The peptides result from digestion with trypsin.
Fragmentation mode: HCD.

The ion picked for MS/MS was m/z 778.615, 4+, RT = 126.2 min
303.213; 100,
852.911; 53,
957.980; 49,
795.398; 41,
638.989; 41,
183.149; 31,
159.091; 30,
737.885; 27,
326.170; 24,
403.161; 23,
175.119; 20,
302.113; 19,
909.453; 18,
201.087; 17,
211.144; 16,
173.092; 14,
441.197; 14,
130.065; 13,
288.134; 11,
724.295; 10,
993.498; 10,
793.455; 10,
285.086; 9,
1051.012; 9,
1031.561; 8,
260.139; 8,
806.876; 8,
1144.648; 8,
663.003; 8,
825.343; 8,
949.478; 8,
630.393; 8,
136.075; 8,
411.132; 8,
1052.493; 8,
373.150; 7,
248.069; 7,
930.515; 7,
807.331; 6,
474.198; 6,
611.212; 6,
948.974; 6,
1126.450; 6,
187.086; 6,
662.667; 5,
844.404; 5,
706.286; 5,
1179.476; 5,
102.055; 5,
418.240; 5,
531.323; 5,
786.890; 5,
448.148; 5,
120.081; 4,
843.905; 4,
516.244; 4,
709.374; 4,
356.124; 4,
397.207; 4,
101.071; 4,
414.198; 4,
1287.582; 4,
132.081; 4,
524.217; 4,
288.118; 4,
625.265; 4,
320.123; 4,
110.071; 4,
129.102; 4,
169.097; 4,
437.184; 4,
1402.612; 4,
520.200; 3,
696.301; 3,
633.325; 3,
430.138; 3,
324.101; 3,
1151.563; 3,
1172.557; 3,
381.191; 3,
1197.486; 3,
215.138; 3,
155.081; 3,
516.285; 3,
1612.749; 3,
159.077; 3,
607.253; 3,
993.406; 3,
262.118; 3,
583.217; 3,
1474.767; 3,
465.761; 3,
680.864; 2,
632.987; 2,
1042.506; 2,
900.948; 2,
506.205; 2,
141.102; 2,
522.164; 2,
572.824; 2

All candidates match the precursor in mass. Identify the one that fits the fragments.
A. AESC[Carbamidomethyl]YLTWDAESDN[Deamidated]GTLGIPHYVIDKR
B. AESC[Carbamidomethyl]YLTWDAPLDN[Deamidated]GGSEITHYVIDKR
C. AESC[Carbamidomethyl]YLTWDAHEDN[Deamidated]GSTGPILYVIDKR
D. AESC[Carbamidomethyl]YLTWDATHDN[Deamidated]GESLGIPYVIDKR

Choice B, AESC[Carbamidomethyl]YLTWDAPLDN[Deamidated]GGSEITHYVIDKR.

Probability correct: 0.99
Fragment annotation: 102.06 imm E, 110.07 imm H, 136.08 imm Y, 141.10 int(AP-CO), 159.09 imm W, 169.10 int(AP), 173.09 a2, 175.12 y1, 183.15 int(PL-CO), 201.09 b2, 211.14 int(PL), 215.14 int(LT), 248.07 int(SC[Carbamidomethyl]), 260.14 int(TW-CO), 288.12 b3, 288.13 int(TW), 302.11 int(WD), 303.21 y2, 324.10 int(C[Carbamidomethyl]Y), 326.17 int(PLD), 373.15 int(WDA), 397.21 int(DAPL), 403.16 int(TWD), 411.13 int(SC[Carbamidomethyl]Y), 418.24 y3, 430.14 b4-H2O, 437.18 int(C[Carbamidomethyl]YL), 441.20 int(PLDN[Deamidated]), 448.15 b4, 465.76 y7^2, 474.20 int(TWDA), 516.24 int(LTWD), 516.29 y8^2, 524.22 int(SC[Carbamidomethyl]YL), 531.32 y4, 572.82 y9^2, 583.22 a5, 611.21 b5, 630.39 y5, 638.99 y17^3, 662.67 y18^3, 663.00 y18^3 M+1, 680.86 y11^2, 696.30 a6, 706.29 b6-H2O, 709.37 y12^2, 724.30 b6, 737.89 y13^2, 786.89 y14-NH3^2, 793.46 y6, 795.40 y14^2, 807.33 b7-H2O, 825.34 b7, 843.91 y15-H2O^2, 844.40 y15-NH3^2, 852.91 y15^2, 900.95 y16-NH3^2, 909.45 y16^2, 930.52 y7, 948.97 y17-H2O^2, 949.48 y17-H2O^2 M+1, 957.98 y17^2, 993.41 b8-H2O, 993.50 y18^2, 1031.56 y8, 1042.51 y19-NH3^2, 1051.01 y19^2, 1126.45 b9, 1144.65 y9, 1179.48 b10-H2O, 1197.49 b10, 1474.77 y13